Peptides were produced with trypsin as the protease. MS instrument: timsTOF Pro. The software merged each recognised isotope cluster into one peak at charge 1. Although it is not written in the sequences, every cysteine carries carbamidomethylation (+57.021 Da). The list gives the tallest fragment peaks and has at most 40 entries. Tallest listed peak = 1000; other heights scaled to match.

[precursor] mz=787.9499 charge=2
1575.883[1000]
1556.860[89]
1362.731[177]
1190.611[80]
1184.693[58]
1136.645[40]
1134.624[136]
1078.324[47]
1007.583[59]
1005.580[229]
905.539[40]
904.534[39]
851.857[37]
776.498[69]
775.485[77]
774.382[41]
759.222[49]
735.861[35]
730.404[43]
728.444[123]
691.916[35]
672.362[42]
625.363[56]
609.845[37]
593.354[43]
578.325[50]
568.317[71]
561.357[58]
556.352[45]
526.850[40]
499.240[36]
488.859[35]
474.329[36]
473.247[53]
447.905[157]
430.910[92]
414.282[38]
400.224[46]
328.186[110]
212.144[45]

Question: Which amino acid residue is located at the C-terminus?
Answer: Lysine, written K.

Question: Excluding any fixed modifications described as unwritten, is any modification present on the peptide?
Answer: Yes. To be listed: hydroxyisobutyrylation on K8.

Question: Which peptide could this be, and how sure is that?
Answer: VLDLETEK[hydroxyisobutyryl]SLLTK
Reliability: highly likely, 90%

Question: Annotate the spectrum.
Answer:
1005.580 → y8
1362.731 → y11
1134.624 → y9
328.186 → b3
775.485 → y6
561.357 → y5
905.539 → y7 M+1
904.534 → y7
474.329 → y4